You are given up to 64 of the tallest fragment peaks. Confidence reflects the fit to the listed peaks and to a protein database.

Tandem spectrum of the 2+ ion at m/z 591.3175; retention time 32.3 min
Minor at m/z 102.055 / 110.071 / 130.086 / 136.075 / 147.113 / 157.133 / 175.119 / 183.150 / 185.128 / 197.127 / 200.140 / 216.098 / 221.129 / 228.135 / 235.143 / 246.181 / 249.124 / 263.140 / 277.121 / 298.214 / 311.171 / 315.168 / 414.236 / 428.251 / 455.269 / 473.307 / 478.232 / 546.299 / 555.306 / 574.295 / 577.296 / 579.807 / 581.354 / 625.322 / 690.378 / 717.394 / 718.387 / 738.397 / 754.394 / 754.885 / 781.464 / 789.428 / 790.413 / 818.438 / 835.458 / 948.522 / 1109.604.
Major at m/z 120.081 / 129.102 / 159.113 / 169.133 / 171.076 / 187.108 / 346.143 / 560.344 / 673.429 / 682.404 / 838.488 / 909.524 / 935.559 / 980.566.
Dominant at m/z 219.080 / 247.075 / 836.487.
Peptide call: DMVYISNIVK
Assignment confidence: high
Modifications: none
Precursor mass error: +3.6 ppm
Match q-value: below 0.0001
Organism: Akkermansia muciniphila
Matched peaks: 129.102 y1-H2O; 130.086 y1-NH3; 136.075 imm(Y); 147.113 y1; 200.140 internal NI-CO; 219.080 a2; 228.135 internal NI; 235.143 internal VY-CO; 246.181 y2; 247.075 b2; 263.140 internal VY; 315.168 internal ISN; 346.143 b3; 428.251 internal ISNI; 473.307 y4; 478.232 internal YISN; 560.344 y5; 673.429 y6; 836.487 y7; 935.559 y8
Further peaks fit a co-eluting peptide: SVLNTFEAAGVTGHLVR, charge 3, m/z 590.99; its peaks: 175.119 y1; 187.108 b2; 414.236 b4; 581.354 y5; 682.404 y6; 781.464 y7; 838.488 y8; 909.524 y9; 980.566 y10; 1109.604 y11

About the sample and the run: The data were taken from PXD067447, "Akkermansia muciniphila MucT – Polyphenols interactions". Origin (species): Akkermansia muciniphila ATCC BAA-835. The proteins underwent trypsin digestion. Spectra were acquired by HCD fragmentation; the instrument was Orbitrap Exploris 480.